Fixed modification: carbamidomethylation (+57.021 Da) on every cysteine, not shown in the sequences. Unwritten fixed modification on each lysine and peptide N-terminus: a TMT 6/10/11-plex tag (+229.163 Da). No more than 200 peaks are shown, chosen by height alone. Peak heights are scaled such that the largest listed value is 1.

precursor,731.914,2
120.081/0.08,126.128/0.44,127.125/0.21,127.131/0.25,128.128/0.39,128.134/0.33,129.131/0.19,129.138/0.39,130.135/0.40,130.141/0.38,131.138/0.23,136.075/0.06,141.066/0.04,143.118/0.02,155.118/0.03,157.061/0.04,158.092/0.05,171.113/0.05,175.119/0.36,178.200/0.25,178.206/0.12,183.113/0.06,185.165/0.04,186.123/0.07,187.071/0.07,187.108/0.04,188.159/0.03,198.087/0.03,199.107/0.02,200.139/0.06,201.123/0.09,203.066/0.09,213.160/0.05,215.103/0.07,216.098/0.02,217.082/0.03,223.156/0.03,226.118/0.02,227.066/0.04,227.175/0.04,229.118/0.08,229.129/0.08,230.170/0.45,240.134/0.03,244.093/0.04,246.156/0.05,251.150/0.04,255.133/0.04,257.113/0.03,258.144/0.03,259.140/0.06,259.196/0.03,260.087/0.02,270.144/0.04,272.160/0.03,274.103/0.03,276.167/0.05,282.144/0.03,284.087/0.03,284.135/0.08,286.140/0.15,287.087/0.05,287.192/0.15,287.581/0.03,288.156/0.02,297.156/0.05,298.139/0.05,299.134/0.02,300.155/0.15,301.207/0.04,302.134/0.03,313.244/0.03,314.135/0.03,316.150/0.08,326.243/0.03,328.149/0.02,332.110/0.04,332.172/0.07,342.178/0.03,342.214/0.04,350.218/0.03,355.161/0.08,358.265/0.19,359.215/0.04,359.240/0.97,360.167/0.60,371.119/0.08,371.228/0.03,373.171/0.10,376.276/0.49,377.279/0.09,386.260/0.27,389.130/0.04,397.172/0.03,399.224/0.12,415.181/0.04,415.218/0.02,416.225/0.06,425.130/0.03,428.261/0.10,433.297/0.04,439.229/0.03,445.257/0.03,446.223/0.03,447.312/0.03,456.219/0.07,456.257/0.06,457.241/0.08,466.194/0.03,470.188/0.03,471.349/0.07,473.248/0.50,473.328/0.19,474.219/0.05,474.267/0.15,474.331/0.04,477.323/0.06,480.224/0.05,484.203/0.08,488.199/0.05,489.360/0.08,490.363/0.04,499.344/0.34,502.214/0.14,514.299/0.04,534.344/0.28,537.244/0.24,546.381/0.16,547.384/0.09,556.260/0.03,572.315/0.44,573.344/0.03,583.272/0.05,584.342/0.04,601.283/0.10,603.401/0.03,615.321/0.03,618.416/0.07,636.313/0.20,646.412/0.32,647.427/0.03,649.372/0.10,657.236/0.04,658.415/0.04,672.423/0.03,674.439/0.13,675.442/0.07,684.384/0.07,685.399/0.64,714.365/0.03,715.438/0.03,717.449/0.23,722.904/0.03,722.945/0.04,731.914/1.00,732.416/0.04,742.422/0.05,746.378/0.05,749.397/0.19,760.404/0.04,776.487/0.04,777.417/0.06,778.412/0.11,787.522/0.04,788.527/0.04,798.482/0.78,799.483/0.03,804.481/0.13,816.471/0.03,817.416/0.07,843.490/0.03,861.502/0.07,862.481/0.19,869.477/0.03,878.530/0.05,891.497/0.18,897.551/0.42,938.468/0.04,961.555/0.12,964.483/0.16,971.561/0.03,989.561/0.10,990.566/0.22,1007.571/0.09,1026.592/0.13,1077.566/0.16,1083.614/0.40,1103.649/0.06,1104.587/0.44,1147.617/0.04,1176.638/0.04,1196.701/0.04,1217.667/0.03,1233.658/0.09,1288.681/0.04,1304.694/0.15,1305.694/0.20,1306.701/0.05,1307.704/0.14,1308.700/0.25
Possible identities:
1. GVLFASGQN[Deamidated]LAR, confident
Chemical formula: C62[13C]4H108N17[15N]O19; Theoretical neutral mass: 1461.8143 Da; Cleavages seen: 11 of 11; From protein: Cytosol aminopeptidase (Lap3, Q9CPY7); Protein positions: 189-200; Precursor neutral mass: 1461.813 Da
Matched peaks:
175.12	y1
246.16	y2
359.24	y3
474.27	y4
746.38	y7
817.42	y8
964.48	y9
1077.57	y10
1176.64	y11
287.19	b1
386.26	b2
499.34	b3
646.41	b4
717.45	b5
804.48	b6
861.50	b7
989.56	b8
1104.59	b9
1217.67	b10
158.09	y1-NH3
229.13	y2-NH3
342.21	y3-NH3
456.26	y4-H2O
457.24	y4-NH3
843.49	b7-H2O
259.20	a1
358.27	a2
471.35	a3
618.42	a4
776.49	a6
722.90	prec-H2O++
731.91	prec++
198.09	internal-ASG-H2O
216.10	internal-ASG
300.16	internal-N[Deamidated]LA
120.08	immonium F
230.17	intact tag
126.13	reporter ion
127.13	reporter ion
127.13	reporter ion
128.13	reporter ion
128.13	reporter ion
129.13	reporter ion
129.14	reporter ion
130.14	reporter ion
130.14	reporter ion
131.14	reporter ion
732.42	prec++ isotope

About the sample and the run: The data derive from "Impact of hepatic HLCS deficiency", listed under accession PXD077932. Biological source: Mus musculus. The sample: run type: fraction series; material: liver; genotype: Hlcs floxed; time: 24 h fasted; tmt mix: eGFP-injected control and iCre-injected Hlcs liver knockout; fraction: 9. Digestion: trypsin. Which instrument and fragmentation? Orbitrap Fusion Lumos and HCD.